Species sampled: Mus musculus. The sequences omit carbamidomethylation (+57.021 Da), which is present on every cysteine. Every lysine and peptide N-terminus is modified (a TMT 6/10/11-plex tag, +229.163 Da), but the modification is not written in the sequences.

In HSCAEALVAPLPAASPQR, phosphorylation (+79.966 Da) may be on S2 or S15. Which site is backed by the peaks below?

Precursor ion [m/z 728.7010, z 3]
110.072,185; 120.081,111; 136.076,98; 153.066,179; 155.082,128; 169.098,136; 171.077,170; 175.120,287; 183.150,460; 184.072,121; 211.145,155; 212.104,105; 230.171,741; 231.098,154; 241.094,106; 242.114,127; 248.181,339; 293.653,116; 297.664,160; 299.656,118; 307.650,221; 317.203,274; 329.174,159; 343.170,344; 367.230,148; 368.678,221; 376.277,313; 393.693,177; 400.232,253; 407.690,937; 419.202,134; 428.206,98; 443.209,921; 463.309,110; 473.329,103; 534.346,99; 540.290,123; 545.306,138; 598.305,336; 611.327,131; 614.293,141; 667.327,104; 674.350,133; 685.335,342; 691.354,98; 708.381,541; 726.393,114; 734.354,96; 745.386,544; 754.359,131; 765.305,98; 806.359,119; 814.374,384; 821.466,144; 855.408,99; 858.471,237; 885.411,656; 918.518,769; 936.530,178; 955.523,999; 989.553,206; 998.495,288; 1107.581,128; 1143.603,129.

Compatible with b5^2+ at 407.690, b6^2+ at 443.209 and b6 at 885.411: S15. Not compatible: S2. Site assignment: S15 (HSCAEALVAPLPAAS[+79.9663]PQR).

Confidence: 99%
Interpreted peaks: b5^2+ 407.69 | b6^2+ 443.21 | y9-H3PO4 918.52 | tag ion 230.17 | b6 885.41 | y7-H3PO4 708.38 | int PL-CO 183.15 | b5 814.37 | b4^2+ 343.17 | b4 685.34 | b7 998.50 | y1 175.12 | y3 400.23 | b3^2+ 307.65 | y10-H3PO4 989.55 | imm(H) 110.07 | int PL 211.15 | b1 367.23 | y8-H3PO4 821.47 | b3 614.29 | int AP 169.10 | y6-H3PO4 611.33 | y5-H3PO4 540.29 | y7 806.36 | b4-H2O 667.33